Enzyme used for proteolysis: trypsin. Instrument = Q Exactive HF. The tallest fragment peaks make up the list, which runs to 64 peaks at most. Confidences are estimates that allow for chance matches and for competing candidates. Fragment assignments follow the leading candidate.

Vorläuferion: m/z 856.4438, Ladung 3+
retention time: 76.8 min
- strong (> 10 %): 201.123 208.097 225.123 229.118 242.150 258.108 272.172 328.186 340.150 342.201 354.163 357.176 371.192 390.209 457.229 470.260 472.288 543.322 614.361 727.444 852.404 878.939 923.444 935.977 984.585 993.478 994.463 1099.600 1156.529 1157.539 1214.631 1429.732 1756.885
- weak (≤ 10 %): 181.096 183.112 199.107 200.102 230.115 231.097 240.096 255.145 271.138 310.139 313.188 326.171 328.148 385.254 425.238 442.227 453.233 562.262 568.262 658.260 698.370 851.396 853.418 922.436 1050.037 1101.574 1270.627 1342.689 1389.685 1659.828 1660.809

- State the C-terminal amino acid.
  Arginine, written R.

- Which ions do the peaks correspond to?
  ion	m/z
y2	272.172
y3	385.254
y4	472.288
y5	543.322
y6	614.361
y7	727.444
y9	984.585
y10	1099.600
y11	1214.631
y12	1342.689
y13	1429.732
y15	1659.828
y16	1756.885
y16++	878.939
b2	242.150
b3	371.192
b4	470.260
b6	698.370
y2-NH3	255.145
b2-NH3	225.123
b3-NH3	354.163
b4-NH3	453.233
internal PT-H2O	181.096
internal SL-H2O	183.112
internal PT	199.107
internal SL	201.123
internal EV	229.118
internal AAS	230.115
internal TE	231.097
internal QE-H2O	240.096
internal QE	258.108
internal PTE-H2O	310.139
internal DLP	326.171
internal PTE	328.148
internal VLD	328.186
internal EVL	342.201
internal QEV	357.176
internal EVLD	457.229

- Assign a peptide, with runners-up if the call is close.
  IQEVLDLPTESQDDEKIAASLPR
Match confidence: 0.99
Another precursor seems to contribute: LAQEIYAAFAAGDGASR [z=2] - b3 313.188, y4 390.209, b4 442.227, y9 851.396, y10 922.436, y11 993.478, y12 1156.529